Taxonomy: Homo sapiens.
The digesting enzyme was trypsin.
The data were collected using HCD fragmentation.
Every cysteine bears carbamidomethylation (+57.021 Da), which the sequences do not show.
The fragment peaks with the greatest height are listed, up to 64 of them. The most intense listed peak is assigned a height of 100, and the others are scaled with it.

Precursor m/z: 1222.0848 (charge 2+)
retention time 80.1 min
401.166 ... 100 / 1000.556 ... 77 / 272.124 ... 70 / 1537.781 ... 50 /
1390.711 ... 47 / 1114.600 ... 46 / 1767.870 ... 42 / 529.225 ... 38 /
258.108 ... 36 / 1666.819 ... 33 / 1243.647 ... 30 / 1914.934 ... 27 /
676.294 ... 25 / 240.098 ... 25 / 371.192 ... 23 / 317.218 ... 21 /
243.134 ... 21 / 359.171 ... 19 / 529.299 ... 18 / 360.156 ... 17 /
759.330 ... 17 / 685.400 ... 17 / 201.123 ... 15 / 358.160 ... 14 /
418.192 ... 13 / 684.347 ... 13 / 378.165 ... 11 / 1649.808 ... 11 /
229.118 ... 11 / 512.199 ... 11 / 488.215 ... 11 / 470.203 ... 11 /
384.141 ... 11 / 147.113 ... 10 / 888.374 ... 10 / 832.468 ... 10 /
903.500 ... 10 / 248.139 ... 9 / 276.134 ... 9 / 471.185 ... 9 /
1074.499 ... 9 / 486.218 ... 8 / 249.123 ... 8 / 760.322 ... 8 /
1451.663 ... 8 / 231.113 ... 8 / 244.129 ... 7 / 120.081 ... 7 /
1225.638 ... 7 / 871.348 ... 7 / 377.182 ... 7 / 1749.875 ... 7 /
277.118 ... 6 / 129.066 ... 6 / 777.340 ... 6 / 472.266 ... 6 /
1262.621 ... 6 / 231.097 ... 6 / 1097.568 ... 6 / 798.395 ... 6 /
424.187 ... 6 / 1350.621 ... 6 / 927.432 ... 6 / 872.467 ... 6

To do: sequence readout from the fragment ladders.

The precursor is at m/z 1222.0848, its charge is 2+, and its neutral mass is 2442.155 Da.

The y ladder begins at 19.018 (water plus a proton) and is read from the C-terminus:
y1 147.113: +128.095 = K
y3 317.218: +170.105 = a gap that fits A + V, or G + L/I (order open)
y5 529.299: +212.081 = a gap that fits D + P (order open)
y6 685.400: +156.101 = R
y7 832.468: +147.068 = F
y8 903.500: +71.032 = A
y9 1000.556: +97.056 = P
y10 1114.600: +114.044 = N
y11 1243.647: +129.047 = E
y12 1390.711: +147.064 = F
y13 1537.781: +147.070 = F
y14 1666.819: +129.038 = E
y15 1767.870: +101.051 = T
y16 1914.934: +147.064 = F
MH+ - last y ion: 528.23 = unidentified residues

b series | from N-terminus | start H+ (1.007):
b2 272.124: +271.117 = a gap that fits D + R (order open)
b3 401.166: +129.042 = E
b4 529.225: +128.059 = Q
b5 676.294: +147.069 = F
b6 777.340: +101.046 = T

The steps fix [271.117]EQFTEFFENPAFR[212.081][170.105]K, where a mass stands for residues that they leave open.

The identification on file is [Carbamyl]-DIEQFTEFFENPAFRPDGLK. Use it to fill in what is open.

271.117 Da is [Carbamyl]-DI, whose residues add up to 271.117.
212.081 Da is PD, whose residues add up to 212.080.
170.105 Da is GL, whose residues add up to 170.106.
The peptide's calculated mass is 2442.149 Da.

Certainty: 99%
Ion assignments:
147.113 y1+
317.218 y3+
529.299 y5+
685.400 y6+
832.468 y7+
903.500 y8+
1000.556 y9+
1114.600 y10+
1243.647 y11+
1390.711 y12+
1537.781 y13+
1666.819 y14+
1767.870 y15+
1914.934 y16+
272.124 b2+
401.166 b3+
529.225 b4+
676.294 b5+
777.340 b6+
1097.568 y10-NH3+
1225.638 y11-H2O+
1649.808 y14-NH3+
512.199 b4-NH3+
759.330 b6-H2O+
760.322 b6-NH3+
888.374 b7-H2O+
244.129 a2+
231.097 int(TE)
231.113 int(FT-H2O)
240.098 int(EQ-H2O)
243.134 int(IE)
248.139 int(QF-CO)
249.123 int(FT)
258.108 int(EQ)
276.134 int(QF)
277.118 int(EF)
359.171 int(QFT-H2O)
360.156 int(FTE-H2O)
371.192 int(IEQ)
377.182 int(QFT)
378.165 int(FTE)
424.187 int(EFF)
472.266 int(PAFR)
488.215 int(FENP)
684.347 int(PAFRPD)
120.081 immonium F